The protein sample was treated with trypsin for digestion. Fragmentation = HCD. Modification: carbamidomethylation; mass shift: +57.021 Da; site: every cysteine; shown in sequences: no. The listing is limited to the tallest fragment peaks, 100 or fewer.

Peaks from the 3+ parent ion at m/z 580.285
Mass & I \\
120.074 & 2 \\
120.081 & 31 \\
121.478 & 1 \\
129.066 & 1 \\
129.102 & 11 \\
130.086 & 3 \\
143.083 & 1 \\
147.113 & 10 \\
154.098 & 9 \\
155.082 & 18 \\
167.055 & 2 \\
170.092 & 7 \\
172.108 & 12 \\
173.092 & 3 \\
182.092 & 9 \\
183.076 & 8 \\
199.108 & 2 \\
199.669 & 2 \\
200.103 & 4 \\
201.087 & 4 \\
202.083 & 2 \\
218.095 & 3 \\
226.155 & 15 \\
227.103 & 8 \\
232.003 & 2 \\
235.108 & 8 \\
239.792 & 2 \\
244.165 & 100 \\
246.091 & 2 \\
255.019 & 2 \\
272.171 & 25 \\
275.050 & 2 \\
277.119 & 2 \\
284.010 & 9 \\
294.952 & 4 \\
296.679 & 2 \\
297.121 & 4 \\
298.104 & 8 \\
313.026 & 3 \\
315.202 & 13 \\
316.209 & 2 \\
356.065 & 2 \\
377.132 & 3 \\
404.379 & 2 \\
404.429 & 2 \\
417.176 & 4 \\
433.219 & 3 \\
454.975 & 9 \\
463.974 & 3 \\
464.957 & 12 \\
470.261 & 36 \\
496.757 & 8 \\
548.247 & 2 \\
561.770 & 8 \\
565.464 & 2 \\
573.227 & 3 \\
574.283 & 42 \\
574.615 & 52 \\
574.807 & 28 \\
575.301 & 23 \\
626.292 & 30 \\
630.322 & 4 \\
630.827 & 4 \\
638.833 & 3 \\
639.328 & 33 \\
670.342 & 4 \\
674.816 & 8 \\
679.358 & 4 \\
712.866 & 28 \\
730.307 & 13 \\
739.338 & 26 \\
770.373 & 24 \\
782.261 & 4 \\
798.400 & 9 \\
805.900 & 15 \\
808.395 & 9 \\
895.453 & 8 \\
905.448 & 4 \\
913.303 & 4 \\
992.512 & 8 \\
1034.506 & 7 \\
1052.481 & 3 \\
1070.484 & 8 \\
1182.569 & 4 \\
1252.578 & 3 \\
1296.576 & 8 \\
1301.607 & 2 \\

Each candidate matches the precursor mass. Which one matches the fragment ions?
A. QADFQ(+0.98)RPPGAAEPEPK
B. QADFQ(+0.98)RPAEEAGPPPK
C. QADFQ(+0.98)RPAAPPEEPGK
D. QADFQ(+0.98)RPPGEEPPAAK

A = QADFQ(+0.98)RPPGAAEPEPK.

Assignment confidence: very strong, 99%
Ion assignments: [(120.081, "imm(F)"), (129.066, "int. GA"), (129.102, "y1-H2O"), (130.086, "y1-NH3"), (143.083, "int. AA"), (147.113, "y1"), (155.082, "int. PG"), (172.108, "a2"), (173.092, "int. AE-CO"), (182.092, "b2-H2O"), (183.076, "b2-NH3"), (199.108, "int. EP-CO"), (200.103, "b2"), (201.087, "int. AE"), (226.155, "y2-H2O"), (227.103, "int. EP"), (244.165, "y2"), (277.119, "int. FQ(+0.98)"), (297.121, "b3-H2O"), (298.104, "b3-NH3"), (433.219, "int. FQ(+0.98)R"), (470.261, "y4"), (496.757, "y10^2+"), (548.247, "int. DFQ(+0.98)R"), (561.770, "b11-H2O^2+"), (573.227, "b5-H2O"), (574.283, "p-H2O^3+"), (574.615, "p-NH3^3+"), (574.807, "y11^2+"), (626.292, "b12-H2O^2+"), (630.322, "y12-H2O^2+"), (630.827, "y12-H2O^2+ iso1"), (639.328, "y12^2+"), (670.342, "y6"), (674.816, "b13-H2O^2+"), (712.866, "y13^2+"), (739.338, "b14-H2O^2+"), (770.373, "y14^2+"), (798.400, "y8"), (805.900, "y15^2+"), (895.453, "y9"), (992.512, "y10"), (1052.481, "b10-NH3")]